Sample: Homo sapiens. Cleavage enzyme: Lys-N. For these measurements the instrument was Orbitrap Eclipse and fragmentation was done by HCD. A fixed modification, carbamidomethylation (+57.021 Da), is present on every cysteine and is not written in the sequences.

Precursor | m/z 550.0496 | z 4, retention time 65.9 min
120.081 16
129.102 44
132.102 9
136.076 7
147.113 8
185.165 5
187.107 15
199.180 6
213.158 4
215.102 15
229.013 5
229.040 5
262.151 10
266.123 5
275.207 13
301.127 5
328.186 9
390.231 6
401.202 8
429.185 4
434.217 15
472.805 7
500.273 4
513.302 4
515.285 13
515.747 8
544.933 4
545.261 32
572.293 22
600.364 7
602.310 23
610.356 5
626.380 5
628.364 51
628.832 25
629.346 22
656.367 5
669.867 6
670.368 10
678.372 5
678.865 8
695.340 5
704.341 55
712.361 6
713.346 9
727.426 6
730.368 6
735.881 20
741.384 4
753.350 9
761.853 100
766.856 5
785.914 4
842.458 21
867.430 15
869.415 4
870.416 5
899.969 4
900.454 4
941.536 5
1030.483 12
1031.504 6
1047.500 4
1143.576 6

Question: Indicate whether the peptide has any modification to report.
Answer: No.

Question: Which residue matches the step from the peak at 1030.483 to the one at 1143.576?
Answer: Here the gap is 113.093, a match for leucine or isoleucine (L/I) with its residue mass of 113.084.

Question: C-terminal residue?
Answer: K (lysine).

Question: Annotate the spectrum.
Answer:
129.102 y1-H2O
136.076 imm(Y)
147.113 y1
185.165 int. LV-CO
187.107 y3-NH3++
213.158 int. LV
215.102 int. VD
266.123 int. HQ
275.207 y2
301.127 int. YH
328.186 int. LVD
390.231 y3
401.202 int. TEGL
429.185 int. YHQ
434.217 y7++
515.285 b5
515.747 y8++
572.293 y9++
602.310 y5
610.356 b6-H2O
628.364 b6
628.832 y10++
678.372 y11++
712.361 y6-H2O
713.346 y6-NH3
727.426 b7
730.368 y6
735.881 y12++
842.458 b8
867.430 y7
941.536 b9
1030.483 y8
1143.576 y9

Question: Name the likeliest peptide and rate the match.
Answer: KVTEGLVDVILYHQPDDKK
Probability: 99%

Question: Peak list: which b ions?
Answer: b5, b6, b7, b8 and b9.

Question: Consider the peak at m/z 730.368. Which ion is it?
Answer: The ion at m/z 730.368 is y6, corresponding to the last 6 residues (QPDDKK), charge 1+.

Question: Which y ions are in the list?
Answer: y1, y2, y3, y5, y6, y7, y8, y9, y10, y11 and y12.